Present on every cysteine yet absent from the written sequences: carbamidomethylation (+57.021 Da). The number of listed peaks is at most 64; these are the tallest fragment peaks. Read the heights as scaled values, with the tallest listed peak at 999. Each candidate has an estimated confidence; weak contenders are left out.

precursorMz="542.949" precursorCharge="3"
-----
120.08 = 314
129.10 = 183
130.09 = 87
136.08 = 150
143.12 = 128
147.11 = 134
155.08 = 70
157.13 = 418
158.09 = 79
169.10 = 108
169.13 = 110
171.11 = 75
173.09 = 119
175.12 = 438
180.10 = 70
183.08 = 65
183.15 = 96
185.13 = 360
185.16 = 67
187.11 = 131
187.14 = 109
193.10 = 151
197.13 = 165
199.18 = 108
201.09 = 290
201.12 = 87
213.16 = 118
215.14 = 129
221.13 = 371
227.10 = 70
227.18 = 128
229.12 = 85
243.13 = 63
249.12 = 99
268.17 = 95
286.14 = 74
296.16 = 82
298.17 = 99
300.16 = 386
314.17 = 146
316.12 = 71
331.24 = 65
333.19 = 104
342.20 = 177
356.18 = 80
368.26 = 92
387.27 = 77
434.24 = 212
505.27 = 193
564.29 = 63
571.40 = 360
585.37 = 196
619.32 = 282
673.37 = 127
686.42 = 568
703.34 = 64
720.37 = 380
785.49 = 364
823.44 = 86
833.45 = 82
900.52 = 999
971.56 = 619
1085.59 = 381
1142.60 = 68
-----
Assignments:
- 175.12: y1 +R
- 333.19: y3 +SA
- 434.24: y4 +T
- 505.27: y5 +A
- 619.32: y6 +N
- 720.37: y7 +T
- 833.45: y8 +I
- 249.12: b2 +TF
- 158.09: y1-NH3
- 703.34: y7-NH3
- 221.13: a2
- 120.08: Imm-F
Leading candidate: TFTTIETITNATSAR
Probability: 0.99
Close rivals: nothing close
Monoisotopic mass: 1625.8261 Da
Backbone bonds with an ion: 8 of 14
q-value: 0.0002
Source protein: Glucose-6-phosphate isomerase (pgi, A0ABY3Z9F7)
Residues: 211-225
Observed mass: 1625.825 Da

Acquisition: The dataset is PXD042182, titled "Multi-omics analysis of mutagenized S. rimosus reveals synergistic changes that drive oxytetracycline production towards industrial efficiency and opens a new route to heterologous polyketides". Organism(s): Streptomyces rimosus subsp. rimosus. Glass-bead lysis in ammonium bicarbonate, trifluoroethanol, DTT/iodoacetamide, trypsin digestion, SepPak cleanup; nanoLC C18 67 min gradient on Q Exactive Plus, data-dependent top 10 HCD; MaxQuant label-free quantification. Sample conditions: material: cells. The digesting enzyme was trypsin. The software merged each recognised isotope cluster into one peak at charge 1.